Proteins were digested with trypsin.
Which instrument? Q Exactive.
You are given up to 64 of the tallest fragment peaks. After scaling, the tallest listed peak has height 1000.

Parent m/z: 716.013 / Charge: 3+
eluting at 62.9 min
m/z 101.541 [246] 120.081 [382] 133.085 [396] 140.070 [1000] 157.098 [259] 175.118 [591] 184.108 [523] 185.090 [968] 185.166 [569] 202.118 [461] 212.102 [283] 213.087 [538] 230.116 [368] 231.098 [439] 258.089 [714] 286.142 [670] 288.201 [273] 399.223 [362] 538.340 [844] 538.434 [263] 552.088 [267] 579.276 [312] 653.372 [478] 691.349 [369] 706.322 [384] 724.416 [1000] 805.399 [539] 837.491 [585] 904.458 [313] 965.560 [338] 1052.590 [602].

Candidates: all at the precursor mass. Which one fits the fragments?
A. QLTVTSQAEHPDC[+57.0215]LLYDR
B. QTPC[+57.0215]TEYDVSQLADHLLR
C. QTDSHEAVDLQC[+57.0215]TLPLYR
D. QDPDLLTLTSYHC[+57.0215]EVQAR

Chosen: B (QTPC[+57.0215]TEYDVSQLADHLLR). Matched b and y ions per candidate: 1 for A, 9 for B, 2 for C and 1 for D.

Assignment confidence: 99%
Peaks accounted for: y6 = 724.416 | y4 = 538.340 | PC[+57.0215] internal = 258.089 | y9 = 1052.590 | y1 = 175.118 | y7 = 837.491 | b2-NH3 = 213.087 | y5 = 653.372 | a2 = 202.118 | TE internal = 231.098 | b2 = 230.116 | y8 = 965.560 | b2-H2O = 212.102 | y2 = 288.201